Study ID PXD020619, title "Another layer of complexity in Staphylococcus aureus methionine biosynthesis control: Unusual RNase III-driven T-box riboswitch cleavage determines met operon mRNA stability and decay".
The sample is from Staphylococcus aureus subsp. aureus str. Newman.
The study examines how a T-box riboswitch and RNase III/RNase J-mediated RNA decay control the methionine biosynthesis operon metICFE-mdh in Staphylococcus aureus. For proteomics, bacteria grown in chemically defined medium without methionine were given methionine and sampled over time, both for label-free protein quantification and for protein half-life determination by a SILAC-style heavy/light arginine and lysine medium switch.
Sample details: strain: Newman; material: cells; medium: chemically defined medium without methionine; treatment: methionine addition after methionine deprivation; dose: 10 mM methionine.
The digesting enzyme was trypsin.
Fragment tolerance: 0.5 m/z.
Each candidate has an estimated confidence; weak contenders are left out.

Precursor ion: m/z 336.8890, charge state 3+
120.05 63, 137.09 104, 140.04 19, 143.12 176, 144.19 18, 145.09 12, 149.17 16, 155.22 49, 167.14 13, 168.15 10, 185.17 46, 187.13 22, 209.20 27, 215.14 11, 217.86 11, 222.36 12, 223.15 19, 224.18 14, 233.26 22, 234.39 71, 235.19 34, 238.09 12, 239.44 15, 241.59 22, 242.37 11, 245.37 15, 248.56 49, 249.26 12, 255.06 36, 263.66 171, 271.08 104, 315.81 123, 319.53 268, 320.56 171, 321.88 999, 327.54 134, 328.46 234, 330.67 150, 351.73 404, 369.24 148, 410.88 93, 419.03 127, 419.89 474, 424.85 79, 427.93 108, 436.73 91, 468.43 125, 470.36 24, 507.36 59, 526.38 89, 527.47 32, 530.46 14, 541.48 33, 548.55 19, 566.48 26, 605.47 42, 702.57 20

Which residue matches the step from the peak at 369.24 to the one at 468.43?
Gap: 99.19 | Match: valine (V) | Residue mass: 99.07

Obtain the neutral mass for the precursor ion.
Using (m/z − 1.00728) × 3, the mass is 1007.645 Da.

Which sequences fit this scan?
#1 R[+10.0083]TK[+8.0142]HVTIK[+8.0142] [0.95]

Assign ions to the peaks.
ion	m/z
y1-H2O	137.09
y1	155.22
y3++	185.17
b4++	271.08
y3	369.24
b7-H2O++	419.03
b7++	427.93
y4	468.43
b4	541.48
y5	605.47

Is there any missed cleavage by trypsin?
No site was missed.

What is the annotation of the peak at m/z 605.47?
m/z 605.47: y5, the last 5 residues (HVTIK), charge 1+.

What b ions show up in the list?
b4 and b7.